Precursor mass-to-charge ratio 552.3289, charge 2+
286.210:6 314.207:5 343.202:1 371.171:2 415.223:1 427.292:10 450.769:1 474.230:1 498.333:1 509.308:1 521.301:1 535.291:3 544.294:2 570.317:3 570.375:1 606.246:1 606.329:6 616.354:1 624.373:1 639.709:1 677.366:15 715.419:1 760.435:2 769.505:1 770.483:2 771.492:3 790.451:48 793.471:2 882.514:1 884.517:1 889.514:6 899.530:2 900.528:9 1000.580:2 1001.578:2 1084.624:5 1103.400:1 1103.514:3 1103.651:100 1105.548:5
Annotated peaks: {"286.210": "a2", "314.207": "b2", "427.292": "b3", "450.769": "b8(2+)", "498.333": "b4", "535.291": "y5", "606.329": "y6", "677.366": "y7", "790.451": "y8", "882.514": "b8-H2O", "889.514": "y9", "900.528": "b8", "1103.651": "parent"}
Possible sequences:
* K[hydroxyisobutyryl]VIAAMTVGK	highly likely
Calculated monoisotopic mass: 1102.6420 Da; Explained intensity: 81%; Bonds covered: 6 of 9; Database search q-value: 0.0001; Stretches of unproven order: M6-V8, G9-K10

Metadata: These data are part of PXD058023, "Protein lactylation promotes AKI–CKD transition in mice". The material is from Mus musculus. Recorded for this sample: material: kidney. The peptides come from proteins digested with trypsin. Run on timsTOF Pro. Where isotope peaks gave a fragment's charge, it was converted to its singly charged m/z.